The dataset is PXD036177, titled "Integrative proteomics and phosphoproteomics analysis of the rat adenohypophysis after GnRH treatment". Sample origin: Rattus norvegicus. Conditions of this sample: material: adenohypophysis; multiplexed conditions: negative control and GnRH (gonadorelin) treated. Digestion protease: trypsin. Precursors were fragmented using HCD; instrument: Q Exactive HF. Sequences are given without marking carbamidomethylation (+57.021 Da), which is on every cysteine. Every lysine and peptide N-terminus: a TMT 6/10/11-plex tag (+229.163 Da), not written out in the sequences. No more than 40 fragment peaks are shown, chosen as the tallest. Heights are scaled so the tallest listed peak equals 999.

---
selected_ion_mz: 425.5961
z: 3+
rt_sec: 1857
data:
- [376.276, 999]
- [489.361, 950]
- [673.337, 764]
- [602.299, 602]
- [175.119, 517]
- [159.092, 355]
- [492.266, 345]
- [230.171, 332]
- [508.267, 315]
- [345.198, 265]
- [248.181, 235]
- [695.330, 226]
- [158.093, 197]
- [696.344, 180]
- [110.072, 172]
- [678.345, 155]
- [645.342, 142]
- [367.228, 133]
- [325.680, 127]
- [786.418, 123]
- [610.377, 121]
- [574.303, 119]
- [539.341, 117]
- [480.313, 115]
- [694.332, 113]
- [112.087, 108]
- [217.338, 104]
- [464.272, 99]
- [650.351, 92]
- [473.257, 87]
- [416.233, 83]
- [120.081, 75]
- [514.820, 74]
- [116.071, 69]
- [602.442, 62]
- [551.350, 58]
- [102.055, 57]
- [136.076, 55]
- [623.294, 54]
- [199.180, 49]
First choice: ADGEAILK, confident
Theoretical neutral mass: 1273.7647 Da; Intensity explained: 49%; Bonds covered: 6 of 7; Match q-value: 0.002; Order taken from the database: A1-D2
Identified fragments: 102.055 is Imm-E, 230.171 is intact tag, 376.276 is y1, 416.233 is b2, 473.257 is b3, 489.361 is y2, 574.303 is a4, 602.299 is b4, 602.442 is y3, 645.342 is a5, 673.337 is b5, 786.418 is b6